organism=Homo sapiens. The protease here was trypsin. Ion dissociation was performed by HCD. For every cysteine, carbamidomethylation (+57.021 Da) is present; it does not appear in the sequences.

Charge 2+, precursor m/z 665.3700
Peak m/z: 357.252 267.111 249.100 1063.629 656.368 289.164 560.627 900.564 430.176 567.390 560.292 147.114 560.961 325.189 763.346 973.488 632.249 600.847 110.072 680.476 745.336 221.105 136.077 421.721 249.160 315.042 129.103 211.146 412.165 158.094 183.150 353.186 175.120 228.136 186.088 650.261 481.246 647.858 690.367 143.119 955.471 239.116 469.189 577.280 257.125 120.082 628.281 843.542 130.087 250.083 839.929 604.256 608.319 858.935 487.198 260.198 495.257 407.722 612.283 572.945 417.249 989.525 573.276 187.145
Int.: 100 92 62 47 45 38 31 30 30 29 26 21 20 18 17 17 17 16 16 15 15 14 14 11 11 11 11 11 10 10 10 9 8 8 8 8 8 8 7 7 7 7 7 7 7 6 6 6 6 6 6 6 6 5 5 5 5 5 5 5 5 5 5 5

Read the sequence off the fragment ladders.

With a charge of 2+, the precursor at m/z 665.3700 amounts to 1328.725 Da as a neutral molecule.

Here is the y series, read from the C-terminus and starting from water plus a proton (19.018):
y1 147.114: +128.096 = K
y2 260.198: +113.084 = L/I
y3 357.252: +97.054 = P
y5 567.390: +210.138 = perhaps L/I + P (order unknown)
y6 680.476: +113.086 = L/I
y7 843.542: +163.066 = Y
y8 900.564: +57.022 = G
y9 1063.629: +163.065 = Y
Step from the final y ion to the whole peptide (MH+): 266.10 = perhaps E + H (order unknown)

b ions in order from the N-terminus, measured from a proton (1.007):
b2 267.111: +266.104 = perhaps E + H (order unknown)
b3 430.176: +163.065 = Y
b4 487.198: +57.022 = G
b5 650.261: +163.063 = Y
b6 763.346: +113.085 = L/I
b8 973.488: +210.142 = perhaps L/I + P (order unknown)
Delta mass, final b ion to full peptide (MH+ minus water): 338.23 = an unassigned stretch

The steps fix <266.104>YGYL<210.142>PLK, where a mass stands for residues that they leave open. Mass does not tell L from I, so L stands for either.

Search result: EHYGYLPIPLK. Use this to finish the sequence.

266.104 Da is EH, whose residues add up to 266.102.
210.142 Da is PI, whose residues add up to 210.137.
Total: 1328.713 Da calculated, 1328.725 Da from the precursor.

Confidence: 0.99
Assigned peaks: y1 (147.114), y2 (260.198), y3 (357.252), y5 (567.390), y6 (680.476), y7 (843.542), y8 (900.564), y9 (1063.629), y10²⁺ (600.847), b2 (267.111), b3 (430.176), b4 (487.198), b5 (650.261), b6 (763.346), b8 (973.488), y1-H2O (129.103), y1-NH3 (130.087), b2-H2O (249.100), b3-H2O (412.165), b4-H2O (469.189), b5-H2O (632.249), b6-H2O (745.336), b8-H2O (955.471), a2 (239.116), parent-H2O²⁺ (656.368), internal LP-CO (183.150), internal LP (211.146), H immonium (110.072), Y immonium (136.077)